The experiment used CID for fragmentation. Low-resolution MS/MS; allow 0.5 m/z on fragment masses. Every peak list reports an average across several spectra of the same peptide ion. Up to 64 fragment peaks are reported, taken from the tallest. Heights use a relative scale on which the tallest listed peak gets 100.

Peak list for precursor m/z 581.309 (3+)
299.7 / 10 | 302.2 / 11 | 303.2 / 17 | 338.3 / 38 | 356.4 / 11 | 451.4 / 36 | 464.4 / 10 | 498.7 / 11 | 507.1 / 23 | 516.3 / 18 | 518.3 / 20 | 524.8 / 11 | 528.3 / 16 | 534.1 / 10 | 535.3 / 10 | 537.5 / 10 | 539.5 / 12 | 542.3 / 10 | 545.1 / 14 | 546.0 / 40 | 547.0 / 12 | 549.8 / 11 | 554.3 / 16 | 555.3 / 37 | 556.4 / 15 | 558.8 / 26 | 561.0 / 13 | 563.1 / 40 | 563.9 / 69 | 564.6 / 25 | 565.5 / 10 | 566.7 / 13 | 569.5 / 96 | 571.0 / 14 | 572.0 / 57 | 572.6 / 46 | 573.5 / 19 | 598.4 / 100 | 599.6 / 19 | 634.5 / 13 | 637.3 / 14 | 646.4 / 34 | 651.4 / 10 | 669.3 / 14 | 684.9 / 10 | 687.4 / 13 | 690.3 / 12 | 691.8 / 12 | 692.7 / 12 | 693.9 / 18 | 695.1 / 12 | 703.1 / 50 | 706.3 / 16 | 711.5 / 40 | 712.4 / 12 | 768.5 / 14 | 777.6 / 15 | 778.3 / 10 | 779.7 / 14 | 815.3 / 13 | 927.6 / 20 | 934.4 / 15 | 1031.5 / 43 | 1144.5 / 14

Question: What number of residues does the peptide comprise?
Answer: 15 residues long.

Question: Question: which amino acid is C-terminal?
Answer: Arginine (R).

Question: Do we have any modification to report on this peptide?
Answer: Negative.

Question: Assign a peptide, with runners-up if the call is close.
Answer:
  STGLTNIQSEIFLYR, firm, 99%

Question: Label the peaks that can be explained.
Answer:
- y_2, 338.3
- y_3, 451.4
- y_4, 598.4
- y_5, 711.5
- y_5^2, 356.4
- y_7, 927.6
- y_7^2, 464.4
- y_8^2, 528.3
- y_11^2, 692.7
- y_13^2, 777.6
- b_7, 687.4
- b_10, 1031.5
- b_10^2, 516.3
- b_11^2, 572.6
- b_12^2, 646.4
- b_13^2, 703.1
- b_11-H2O^2, 563.9
- b_13-H2O^2, 693.9
- y_4 13C, 599.6
- y_5 13C, 712.4

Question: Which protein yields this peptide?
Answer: Endoplasmic reticulum transmembrane helix translocase (cta4, O14072), residues 162 to 176.

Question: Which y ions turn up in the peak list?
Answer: y2, y3, y4, y5, y7, y8, y11 and y13.

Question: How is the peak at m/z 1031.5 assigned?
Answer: Peak m/z 1031.5 -> b_10: the first 10 residues (STGLTNIQSE), charge 1+.

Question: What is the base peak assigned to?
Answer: Ion: y_4. m/z: 598.4. Corresponds to the last 4 residues (FLYR), charge 1+.